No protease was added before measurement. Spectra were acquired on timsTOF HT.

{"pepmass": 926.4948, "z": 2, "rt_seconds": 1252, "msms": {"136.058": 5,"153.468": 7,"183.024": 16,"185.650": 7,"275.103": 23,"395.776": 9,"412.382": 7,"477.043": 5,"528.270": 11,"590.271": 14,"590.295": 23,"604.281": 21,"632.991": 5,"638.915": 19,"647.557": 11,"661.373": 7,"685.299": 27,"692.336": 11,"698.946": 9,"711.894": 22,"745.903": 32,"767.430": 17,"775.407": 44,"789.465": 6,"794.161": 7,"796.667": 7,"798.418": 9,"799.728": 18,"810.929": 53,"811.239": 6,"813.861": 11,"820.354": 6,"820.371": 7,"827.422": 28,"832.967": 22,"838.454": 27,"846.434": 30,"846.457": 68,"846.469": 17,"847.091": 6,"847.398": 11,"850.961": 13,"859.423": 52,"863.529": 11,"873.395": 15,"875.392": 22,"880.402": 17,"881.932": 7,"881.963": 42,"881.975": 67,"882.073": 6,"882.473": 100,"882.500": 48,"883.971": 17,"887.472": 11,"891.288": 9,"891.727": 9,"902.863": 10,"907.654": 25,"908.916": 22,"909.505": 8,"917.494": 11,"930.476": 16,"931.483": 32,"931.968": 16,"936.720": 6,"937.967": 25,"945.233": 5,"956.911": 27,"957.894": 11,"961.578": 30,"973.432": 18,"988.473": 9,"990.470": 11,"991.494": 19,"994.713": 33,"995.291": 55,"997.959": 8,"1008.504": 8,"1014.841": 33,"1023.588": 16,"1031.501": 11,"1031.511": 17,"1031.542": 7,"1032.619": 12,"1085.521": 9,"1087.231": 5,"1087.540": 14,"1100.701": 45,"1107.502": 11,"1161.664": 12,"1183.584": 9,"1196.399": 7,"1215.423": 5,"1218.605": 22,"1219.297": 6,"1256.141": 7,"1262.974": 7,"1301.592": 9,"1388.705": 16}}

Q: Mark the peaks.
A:
590.271 y7
820.371 y9
990.470 y11
1218.605 y13
1388.705 y15
827.422 y17 2+
961.578 b9
1032.619 b10
1161.664 b11
775.407 b15 2+
810.929 b16 2+
846.457 b17 2+
881.975 b18 2+
873.395 y10-H2O
917.494 parent-H2O 2+
882.473 b18 2+ isotope

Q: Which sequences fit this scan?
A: VVHKAVLDVAETGTEAAAA
Estimated confidence: 99%

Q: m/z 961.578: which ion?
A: m/z 961.578 is labelled b9, which refers to the first 9 residues (VVHKAVLDV), charge 1+.